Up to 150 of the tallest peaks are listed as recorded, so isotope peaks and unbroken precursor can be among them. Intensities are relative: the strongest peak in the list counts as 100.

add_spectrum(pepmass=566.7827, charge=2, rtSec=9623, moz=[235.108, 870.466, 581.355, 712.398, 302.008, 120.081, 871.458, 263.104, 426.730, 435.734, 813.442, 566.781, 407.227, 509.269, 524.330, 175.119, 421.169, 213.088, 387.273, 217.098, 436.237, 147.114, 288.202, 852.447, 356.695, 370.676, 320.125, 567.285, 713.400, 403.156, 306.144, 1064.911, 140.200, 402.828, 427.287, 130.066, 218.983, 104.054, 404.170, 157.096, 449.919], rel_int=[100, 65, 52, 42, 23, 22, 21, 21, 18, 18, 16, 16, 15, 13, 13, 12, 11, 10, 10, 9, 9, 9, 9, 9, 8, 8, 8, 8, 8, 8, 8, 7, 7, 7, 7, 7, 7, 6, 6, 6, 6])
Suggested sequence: DFGTMGHVIR, probability 0.99
PTMs: none | Formula: C49H77N15O14S | Monoisotopic mass: 1131.5495 Da | Cleavages seen: 9 of 9 | Organism: Homo sapiens
Fragment ions:
* 104.054 = imm(M)
* 120.081 = imm(F)
* 175.119 = y_1
* 235.108 = a_2
* 263.104 = b_2
* 288.202 = y_2
* 306.144 = int(FGT)
* 320.125 = b_3
* 356.695 = y_6++
* 387.273 = y_3
* 403.156 = b_4-H2O
* 407.227 = y_7++
* 421.169 = b_4
* 426.730 = y_8-H2O++
* 435.734 = y_8++
* 436.237 = y_8++ 13C
* 509.269 = y_9++
* 524.330 = y_4
* 566.781 = parent++
* 567.285 = parent++ 13C
* 581.355 = y_5
* 712.398 = y_6
* 713.400 = y_6 13C
* 813.442 = y_7
* 852.447 = y_8-H2O
* 870.466 = y_8

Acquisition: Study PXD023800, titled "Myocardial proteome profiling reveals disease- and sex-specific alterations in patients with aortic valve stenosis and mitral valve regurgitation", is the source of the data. This one is from Homo sapiens. The proteins underwent trypsin digestion. Fragmentation mode: HCD.